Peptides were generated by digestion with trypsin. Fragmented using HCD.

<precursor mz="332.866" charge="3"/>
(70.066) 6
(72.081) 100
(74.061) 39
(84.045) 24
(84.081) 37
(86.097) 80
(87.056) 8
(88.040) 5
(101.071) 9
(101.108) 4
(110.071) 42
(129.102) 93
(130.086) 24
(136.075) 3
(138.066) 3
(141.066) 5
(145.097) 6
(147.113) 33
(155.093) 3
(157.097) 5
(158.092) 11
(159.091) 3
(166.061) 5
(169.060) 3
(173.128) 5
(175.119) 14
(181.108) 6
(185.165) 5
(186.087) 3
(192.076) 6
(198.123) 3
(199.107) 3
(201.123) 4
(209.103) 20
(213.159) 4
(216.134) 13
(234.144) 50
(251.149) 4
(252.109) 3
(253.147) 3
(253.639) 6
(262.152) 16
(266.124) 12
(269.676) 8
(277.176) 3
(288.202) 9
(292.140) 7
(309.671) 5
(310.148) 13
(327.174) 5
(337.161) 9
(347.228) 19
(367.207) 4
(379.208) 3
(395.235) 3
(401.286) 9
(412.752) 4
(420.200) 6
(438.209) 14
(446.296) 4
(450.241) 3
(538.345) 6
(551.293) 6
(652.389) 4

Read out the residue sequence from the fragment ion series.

Taking the precursor at m/z 332.866 with its charge of 3+, we get a neutral mass of 995.576 Da.

Beginning at water plus a proton (19.018), read the y ions from the C-terminus:
y1 147.113: +128.095 = K
y2 234.144: +87.031 = S
y3 347.228: +113.084 = L/I
y4 446.296: +99.068 = V
From the final y ion to the full peptide (MH+): 550.29 = a stretch that the mass alone does not identify

Stepping through the b ions from the N-terminus, beginning from a proton (1.007):
b? 310.148: +309.141 = a stretch that the mass alone does not identify
b? 438.209: +128.061 = Q
b? 551.293: +113.084 = L/I

Partial sequence: (309.141 Da)QLVLSK. L = Leu or Ile.

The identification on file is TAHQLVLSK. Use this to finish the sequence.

Gap 309.141 -> TAH (309.144)
The whole peptide comes to 995.576 Da, against 995.576 measured.

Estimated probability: 0.99
Fragment annotation:
| m/z | ion |
|---|---|
| 72.081 | V immonium |
| 129.102 | y1-H2O |
| 86.097 | L/I immonium |
| 234.144 | y2 |
| 110.071 | H immonium |
| 74.061 | y1^2+ |
| 84.081 | K-NH3 immonium |
| 147.113 | y1 |
| 84.045 | Q-NH3 immonium |
| 130.086 | y1-NH3 |
| 209.103 | int. AH |
| 347.228 | y3 |
| 438.209 | b4 |
| 216.134 | y2-H2O |
| 310.148 | b3 |
| 266.124 | int. HQ |
| 101.071 | Q immonium |
| 337.161 | int. AHQ |
| 292.140 | b3-H2O |
| 145.097 | a2 |
| 420.200 | b4-H2O |
| 551.293 | b5 |
| 181.108 | int. AH-CO |
| 185.165 | int. LV-CO |
| 173.128 | int. LS-CO |
| 412.752 | y7^2+ |
| 101.108 | K immonium |
| 446.296 | y4 |
| 201.123 | int. LS |
| 213.159 | int. LV |
| 379.208 | int. HQL |